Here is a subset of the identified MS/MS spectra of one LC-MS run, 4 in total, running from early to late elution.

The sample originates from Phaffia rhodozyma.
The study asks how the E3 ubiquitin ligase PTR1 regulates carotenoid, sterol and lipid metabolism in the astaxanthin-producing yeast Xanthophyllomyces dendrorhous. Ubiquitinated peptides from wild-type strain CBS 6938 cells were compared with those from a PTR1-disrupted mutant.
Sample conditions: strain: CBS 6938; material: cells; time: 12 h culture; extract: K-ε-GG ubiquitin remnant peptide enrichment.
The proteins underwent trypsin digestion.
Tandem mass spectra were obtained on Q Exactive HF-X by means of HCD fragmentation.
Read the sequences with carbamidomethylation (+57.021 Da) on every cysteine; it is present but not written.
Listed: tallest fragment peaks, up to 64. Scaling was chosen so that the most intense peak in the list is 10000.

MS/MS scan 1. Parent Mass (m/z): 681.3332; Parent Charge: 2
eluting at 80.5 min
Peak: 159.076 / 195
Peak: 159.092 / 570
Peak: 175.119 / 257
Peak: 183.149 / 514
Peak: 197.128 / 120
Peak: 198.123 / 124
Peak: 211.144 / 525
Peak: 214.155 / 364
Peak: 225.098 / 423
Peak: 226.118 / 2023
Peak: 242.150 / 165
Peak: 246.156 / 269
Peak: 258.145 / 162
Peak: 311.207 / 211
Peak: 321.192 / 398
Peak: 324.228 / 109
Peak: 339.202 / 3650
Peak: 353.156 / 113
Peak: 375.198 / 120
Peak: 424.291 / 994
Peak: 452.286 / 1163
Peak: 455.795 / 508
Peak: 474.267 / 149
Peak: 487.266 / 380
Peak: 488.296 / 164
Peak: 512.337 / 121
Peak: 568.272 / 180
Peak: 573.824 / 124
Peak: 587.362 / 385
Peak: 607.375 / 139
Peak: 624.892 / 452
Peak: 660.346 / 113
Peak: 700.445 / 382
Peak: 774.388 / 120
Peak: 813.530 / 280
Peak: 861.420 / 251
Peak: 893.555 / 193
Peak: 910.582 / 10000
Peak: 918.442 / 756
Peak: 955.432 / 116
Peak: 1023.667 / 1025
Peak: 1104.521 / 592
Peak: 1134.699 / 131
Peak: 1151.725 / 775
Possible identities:
#1 TGVWGSNWVEAR (high)
Molecular formula: C61H88N18O18
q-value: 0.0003
Neutral mass: 1360.652 Da
Fragment assignments:
Peak: 159.076 / 195 [b2]
Peak: 159.092 / 570 [Imm-W]
Peak: 175.119 / 257 [y1]
Peak: 183.149 / 514 [unassigned]
Peak: 197.128 / 120 [unassigned]
Peak: 198.123 / 124 [unassigned]
Peak: 211.144 / 525 [unassigned]
Peak: 214.155 / 364 [unassigned]
Peak: 225.098 / 423 [unassigned]
Peak: 226.118 / 2023 [unassigned]
Peak: 242.150 / 165 [unassigned]
Peak: 246.156 / 269 [y2]
Peak: 258.145 / 162 [b3]
Peak: 311.207 / 211 [unassigned]
Peak: 321.192 / 398 [unassigned]
Peak: 324.228 / 109 [unassigned]
Peak: 339.202 / 3650 [unassigned]
Peak: 353.156 / 113 [unassigned]
Peak: 375.198 / 120 [y3]
Peak: 424.291 / 994 [unassigned]
Peak: 452.286 / 1163 [unassigned]
Peak: 455.795 / 508 [unassigned]
Peak: 474.267 / 149 [y4]
Peak: 487.266 / 380 [unassigned]
Peak: 488.296 / 164 [unassigned]
Peak: 512.337 / 121 [unassigned]
Peak: 568.272 / 180 [unassigned]
Peak: 573.824 / 124 [unassigned]
Peak: 587.362 / 385 [unassigned]
Peak: 607.375 / 139 [unassigned]
Peak: 624.892 / 452 [unassigned]
Peak: 660.346 / 113 [y5]
Peak: 700.445 / 382 [unassigned]
Peak: 774.388 / 120 [y6]
Peak: 813.530 / 280 [unassigned]
Peak: 861.420 / 251 [y7]
Peak: 893.555 / 193 [unassigned]
Peak: 910.582 / 10000 [unassigned]
Peak: 918.442 / 756 [y8]
Peak: 955.432 / 116 [unassigned]
Peak: 1023.667 / 1025 [unassigned]
Peak: 1104.521 / 592 [y9]
Peak: 1134.699 / 131 [unassigned]
Peak: 1151.725 / 775 [unassigned]

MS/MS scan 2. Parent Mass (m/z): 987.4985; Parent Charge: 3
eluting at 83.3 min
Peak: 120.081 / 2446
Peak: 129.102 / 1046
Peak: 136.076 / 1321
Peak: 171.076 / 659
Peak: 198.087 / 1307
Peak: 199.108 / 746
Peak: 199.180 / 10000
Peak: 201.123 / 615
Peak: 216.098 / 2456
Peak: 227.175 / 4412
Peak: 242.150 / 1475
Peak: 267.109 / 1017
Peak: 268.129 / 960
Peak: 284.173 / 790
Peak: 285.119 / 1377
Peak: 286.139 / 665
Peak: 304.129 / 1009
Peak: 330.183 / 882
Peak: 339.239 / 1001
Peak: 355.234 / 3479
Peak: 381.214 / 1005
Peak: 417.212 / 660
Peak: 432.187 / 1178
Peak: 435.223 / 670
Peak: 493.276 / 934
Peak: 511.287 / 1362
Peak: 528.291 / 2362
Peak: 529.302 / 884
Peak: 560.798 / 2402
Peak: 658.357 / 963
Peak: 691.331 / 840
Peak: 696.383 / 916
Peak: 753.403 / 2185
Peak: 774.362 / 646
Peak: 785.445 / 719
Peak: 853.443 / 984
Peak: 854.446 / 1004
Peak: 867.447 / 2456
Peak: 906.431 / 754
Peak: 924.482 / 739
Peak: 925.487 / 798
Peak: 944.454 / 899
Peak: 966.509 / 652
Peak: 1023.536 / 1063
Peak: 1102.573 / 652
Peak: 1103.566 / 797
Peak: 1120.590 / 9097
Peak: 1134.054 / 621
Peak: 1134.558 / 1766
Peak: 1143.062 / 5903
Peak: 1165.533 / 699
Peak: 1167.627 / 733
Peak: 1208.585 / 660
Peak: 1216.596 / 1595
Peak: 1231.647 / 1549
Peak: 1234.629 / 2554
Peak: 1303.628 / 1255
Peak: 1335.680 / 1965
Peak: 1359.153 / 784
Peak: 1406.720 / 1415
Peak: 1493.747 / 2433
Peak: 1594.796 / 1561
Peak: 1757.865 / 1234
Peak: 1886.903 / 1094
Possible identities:
#1 LIQSSFPTSIEYTSATNPGVNGPAPFHK (very high)
Molecular formula: C134H202N34O42
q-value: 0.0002
Neutral mass: 2959.474 Da
Fragment assignments:
Peak: 120.081 / 2446 [Imm-F]
Peak: 129.102 / 1046 [y1-H2O]
Peak: 136.076 / 1321 [Imm-Y]
Peak: 171.076 / 659 [unassigned]
Peak: 198.087 / 1307 [QS-H2O internal]
Peak: 199.108 / 746 [PT internal]
Peak: 199.180 / 10000 [a2]
Peak: 201.123 / 615 [SI internal]
Peak: 216.098 / 2456 [QS internal]
Peak: 227.175 / 4412 [b2]
Peak: 242.150 / 1475 [IQ internal]
Peak: 267.109 / 1017 [unassigned]
Peak: 268.129 / 960 [PTS-H2O internal]
Peak: 284.173 / 790 [y2]
Peak: 285.119 / 1377 [unassigned]
Peak: 286.139 / 665 [PTS internal]
Peak: 304.129 / 1009 [unassigned]
Peak: 330.183 / 882 [unassigned]
Peak: 339.239 / 1001 [unassigned]
Peak: 355.234 / 3479 [b3]
Peak: 381.214 / 1005 [unassigned]
Peak: 417.212 / 660 [unassigned]
Peak: 432.187 / 1178 [unassigned]
Peak: 435.223 / 670 [unassigned]
Peak: 493.276 / 934 [unassigned]
Peak: 511.287 / 1362 [b5-H2O]
Peak: 528.291 / 2362 [y4]
Peak: 529.302 / 884 [b5]
Peak: 560.798 / 2402 [y11++]
Peak: 658.357 / 963 [b6-H2O]
Peak: 691.331 / 840 [PTSIEY internal]
Peak: 696.383 / 916 [y6]
Peak: 753.403 / 2185 [y7]
Peak: 774.362 / 646 [unassigned]
Peak: 785.445 / 719 [unassigned]
Peak: 853.443 / 984 [unassigned]
Peak: 854.446 / 1004 [unassigned]
Peak: 867.447 / 2456 [y8]
Peak: 906.431 / 754 [unassigned]
Peak: 924.482 / 739 [unassigned]
Peak: 925.487 / 798 [unassigned]
Peak: 944.454 / 899 [unassigned]
Peak: 966.509 / 652 [y9]
Peak: 1023.536 / 1063 [y10]
Peak: 1102.573 / 652 [unassigned]
Peak: 1103.566 / 797 [y11-NH3]
Peak: 1120.590 / 9097 [y11]
Peak: 1134.054 / 621 [y22-H2O++]
Peak: 1134.558 / 1766 [y22-NH3++]
Peak: 1143.062 / 5903 [y22++]
Peak: 1165.533 / 699 [unassigned]
Peak: 1167.627 / 733 [unassigned]
Peak: 1208.585 / 660 [unassigned]
Peak: 1216.596 / 1595 [y23++]
Peak: 1231.647 / 1549 [unassigned]
Peak: 1234.629 / 2554 [y12]
Peak: 1303.628 / 1255 [y25++]
Peak: 1335.680 / 1965 [y13]
Peak: 1359.153 / 784 [y26-NH3++]
Peak: 1406.720 / 1415 [y14]
Peak: 1493.747 / 2433 [y15]
Peak: 1594.796 / 1561 [y16]
Peak: 1757.865 / 1234 [y17]
Peak: 1886.903 / 1094 [y18]

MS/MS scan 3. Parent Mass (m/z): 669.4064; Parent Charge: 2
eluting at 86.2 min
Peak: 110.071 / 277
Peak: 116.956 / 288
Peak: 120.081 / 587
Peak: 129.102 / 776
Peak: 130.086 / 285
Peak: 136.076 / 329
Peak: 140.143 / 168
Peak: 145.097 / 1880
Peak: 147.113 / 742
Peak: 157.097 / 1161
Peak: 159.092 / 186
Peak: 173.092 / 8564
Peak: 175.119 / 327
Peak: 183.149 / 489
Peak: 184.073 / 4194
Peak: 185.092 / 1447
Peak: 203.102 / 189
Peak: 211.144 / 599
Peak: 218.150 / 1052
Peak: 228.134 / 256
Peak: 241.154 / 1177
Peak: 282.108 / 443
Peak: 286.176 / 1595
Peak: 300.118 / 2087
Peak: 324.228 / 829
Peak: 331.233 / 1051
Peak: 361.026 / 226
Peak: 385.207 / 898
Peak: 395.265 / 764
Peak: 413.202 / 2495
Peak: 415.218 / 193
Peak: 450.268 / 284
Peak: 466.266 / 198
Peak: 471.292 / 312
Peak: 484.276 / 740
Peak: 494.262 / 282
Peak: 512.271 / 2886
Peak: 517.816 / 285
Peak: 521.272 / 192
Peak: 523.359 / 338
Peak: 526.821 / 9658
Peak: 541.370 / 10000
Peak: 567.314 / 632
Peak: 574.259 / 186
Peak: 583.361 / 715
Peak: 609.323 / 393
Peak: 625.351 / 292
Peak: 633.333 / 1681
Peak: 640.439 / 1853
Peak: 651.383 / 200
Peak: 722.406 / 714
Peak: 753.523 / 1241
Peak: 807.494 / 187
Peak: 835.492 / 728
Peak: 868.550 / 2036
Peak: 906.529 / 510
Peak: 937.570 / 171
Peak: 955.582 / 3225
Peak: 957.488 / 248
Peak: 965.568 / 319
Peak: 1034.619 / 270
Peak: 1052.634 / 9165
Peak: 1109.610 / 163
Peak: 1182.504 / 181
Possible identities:
#1 TAIPSDLVPILAK (very high)
Molecular formula: C62H108N14O18
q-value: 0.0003
Neutral mass: 1336.798 Da
Fragment assignments:
Peak: 110.071 / 277 [unassigned]
Peak: 116.956 / 288 [unassigned]
Peak: 120.081 / 587 [unassigned]
Peak: 129.102 / 776 [y1-H2O]
Peak: 130.086 / 285 [y1-NH3]
Peak: 136.076 / 329 [unassigned]
Peak: 140.143 / 168 [unassigned]
Peak: 145.097 / 1880 [a2]
Peak: 147.113 / 742 [y1]
Peak: 157.097 / 1161 [PS-CO internal]
Peak: 159.092 / 186 [unassigned]
Peak: 173.092 / 8564 [b2]
Peak: 175.119 / 327 [unassigned]
Peak: 183.149 / 489 [IP-CO internal]
Peak: 184.073 / 4194 [unassigned]
Peak: 185.092 / 1447 [PS internal]
Peak: 203.102 / 189 [unassigned]
Peak: 211.144 / 599 [IP internal]
Peak: 218.150 / 1052 [y2]
Peak: 228.134 / 256 [unassigned]
Peak: 241.154 / 1177 [unassigned]
Peak: 282.108 / 443 [PSD-H2O internal]
Peak: 286.176 / 1595 [b3]
Peak: 300.118 / 2087 [PSD internal]
Peak: 324.228 / 829 [PIL internal]
Peak: 331.233 / 1051 [y3]
Peak: 361.026 / 226 [unassigned]
Peak: 385.207 / 898 [unassigned]
Peak: 395.265 / 764 [PILA internal]
Peak: 413.202 / 2495 [IPSD internal]
Peak: 415.218 / 193 [SDLV internal]
Peak: 450.268 / 284 [unassigned]
Peak: 466.266 / 198 [unassigned]
Peak: 471.292 / 312 [unassigned]
Peak: 484.276 / 740 [unassigned]
Peak: 494.262 / 282 [unassigned]
Peak: 512.271 / 2886 [PSDLV internal]
Peak: 517.816 / 285 [y10-H2O++]
Peak: 521.272 / 192 [unassigned]
Peak: 523.359 / 338 [unassigned]
Peak: 526.821 / 9658 [y10++]
Peak: 541.370 / 10000 [y5]
Peak: 567.314 / 632 [unassigned]
Peak: 574.259 / 186 [unassigned]
Peak: 583.361 / 715 [y11++]
Peak: 609.323 / 393 [PSDLVP internal]
Peak: 625.351 / 292 [unassigned]
Peak: 633.333 / 1681 [unassigned]
Peak: 640.439 / 1853 [y6]
Peak: 651.383 / 200 [unassigned]
Peak: 722.406 / 714 [unassigned]
Peak: 753.523 / 1241 [y7]
Peak: 807.494 / 187 [unassigned]
Peak: 835.492 / 728 [unassigned]
Peak: 868.550 / 2036 [y8]
Peak: 906.529 / 510 [unassigned]
Peak: 937.570 / 171 [y9-H2O]
Peak: 955.582 / 3225 [y9]
Peak: 957.488 / 248 [unassigned]
Peak: 965.568 / 319 [unassigned]
Peak: 1034.619 / 270 [y10-H2O]
Peak: 1052.634 / 9165 [y10]
Peak: 1109.610 / 163 [unassigned]
Peak: 1182.504 / 181 [unassigned]

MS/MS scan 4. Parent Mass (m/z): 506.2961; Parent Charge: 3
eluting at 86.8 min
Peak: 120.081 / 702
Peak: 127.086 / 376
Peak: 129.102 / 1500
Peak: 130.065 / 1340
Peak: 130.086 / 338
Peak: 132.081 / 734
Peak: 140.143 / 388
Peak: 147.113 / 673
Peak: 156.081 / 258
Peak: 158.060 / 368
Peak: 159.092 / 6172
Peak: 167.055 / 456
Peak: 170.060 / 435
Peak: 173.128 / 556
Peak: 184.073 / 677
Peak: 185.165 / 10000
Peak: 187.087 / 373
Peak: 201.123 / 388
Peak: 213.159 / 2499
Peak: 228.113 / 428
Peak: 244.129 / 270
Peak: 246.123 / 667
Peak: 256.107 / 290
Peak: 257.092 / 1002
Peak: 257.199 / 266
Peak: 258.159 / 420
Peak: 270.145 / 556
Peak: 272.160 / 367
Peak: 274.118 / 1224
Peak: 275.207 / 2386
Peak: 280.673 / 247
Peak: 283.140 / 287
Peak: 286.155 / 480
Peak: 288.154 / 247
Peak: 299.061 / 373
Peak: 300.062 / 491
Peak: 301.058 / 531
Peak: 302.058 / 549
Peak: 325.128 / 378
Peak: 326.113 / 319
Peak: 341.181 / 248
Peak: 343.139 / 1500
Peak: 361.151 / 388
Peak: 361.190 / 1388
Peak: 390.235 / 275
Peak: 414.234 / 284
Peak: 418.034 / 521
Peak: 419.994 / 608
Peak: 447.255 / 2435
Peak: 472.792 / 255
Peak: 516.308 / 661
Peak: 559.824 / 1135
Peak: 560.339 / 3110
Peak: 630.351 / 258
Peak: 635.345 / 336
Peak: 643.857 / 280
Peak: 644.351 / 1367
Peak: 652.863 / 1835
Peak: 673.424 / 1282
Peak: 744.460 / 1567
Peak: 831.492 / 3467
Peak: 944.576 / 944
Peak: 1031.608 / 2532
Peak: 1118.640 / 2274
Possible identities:
#1 LVWSSLSAILGDKK (very high)
Molecular formula: C70H117N17O20
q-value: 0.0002
Neutral mass: 1515.866 Da
Fragment assignments:
Peak: 120.081 / 702 [unassigned]
Peak: 127.086 / 376 [unassigned]
Peak: 129.102 / 1500 [y1-H2O]
Peak: 130.065 / 1340 [unassigned]
Peak: 130.086 / 338 [y1-NH3]
Peak: 132.081 / 734 [unassigned]
Peak: 140.143 / 388 [unassigned]
Peak: 147.113 / 673 [y1]
Peak: 156.081 / 258 [unassigned]
Peak: 158.060 / 368 [unassigned]
Peak: 159.092 / 6172 [Imm-W]
Peak: 167.055 / 456 [unassigned]
Peak: 170.060 / 435 [unassigned]
Peak: 173.128 / 556 [SL-CO internal]
Peak: 184.073 / 677 [unassigned]
Peak: 185.165 / 10000 [a2]
Peak: 187.087 / 373 [unassigned]
Peak: 201.123 / 388 [SL internal]
Peak: 213.159 / 2499 [b2]
Peak: 228.113 / 428 [unassigned]
Peak: 244.129 / 270 [DK internal]
Peak: 246.123 / 667 [WS-CO internal]
Peak: 256.107 / 290 [WS-H2O internal]
Peak: 257.092 / 1002 [unassigned]
Peak: 257.199 / 266 [y2-H2O]
Peak: 258.159 / 420 [VW-CO internal]
Peak: 270.145 / 556 [SSL-H2O internal]
Peak: 272.160 / 367 [y5-NH3++]
Peak: 274.118 / 1224 [WS internal]
Peak: 275.207 / 2386 [y2]
Peak: 280.673 / 247 [y5++]
Peak: 283.140 / 287 [unassigned]
Peak: 286.155 / 480 [VW internal]
Peak: 288.154 / 247 [SSL internal]
Peak: 299.061 / 373 [unassigned]
Peak: 300.062 / 491 [unassigned]
Peak: 301.058 / 531 [unassigned]
Peak: 302.058 / 549 [unassigned]
Peak: 325.128 / 378 [unassigned]
Peak: 326.113 / 319 [unassigned]
Peak: 341.181 / 248 [unassigned]
Peak: 343.139 / 1500 [WSS-H2O internal]
Peak: 361.151 / 388 [WSS internal]
Peak: 361.190 / 1388 [unassigned]
Peak: 390.235 / 275 [y3]
Peak: 414.234 / 284 [LGDK internal]
Peak: 418.034 / 521 [unassigned]
Peak: 419.994 / 608 [unassigned]
Peak: 447.255 / 2435 [y4]
Peak: 472.792 / 255 [y9++]
Peak: 516.308 / 661 [y10++]
Peak: 559.824 / 1135 [y11++]
Peak: 560.339 / 3110 [y5]
Peak: 630.351 / 258 [unassigned]
Peak: 635.345 / 336 [unassigned]
Peak: 643.857 / 280 [y12-H2O++]
Peak: 644.351 / 1367 [y12-NH3++]
Peak: 652.863 / 1835 [y12++]
Peak: 673.424 / 1282 [y6]
Peak: 744.460 / 1567 [y7]
Peak: 831.492 / 3467 [y8]
Peak: 944.576 / 944 [y9]
Peak: 1031.608 / 2532 [y10]
Peak: 1118.640 / 2274 [y11]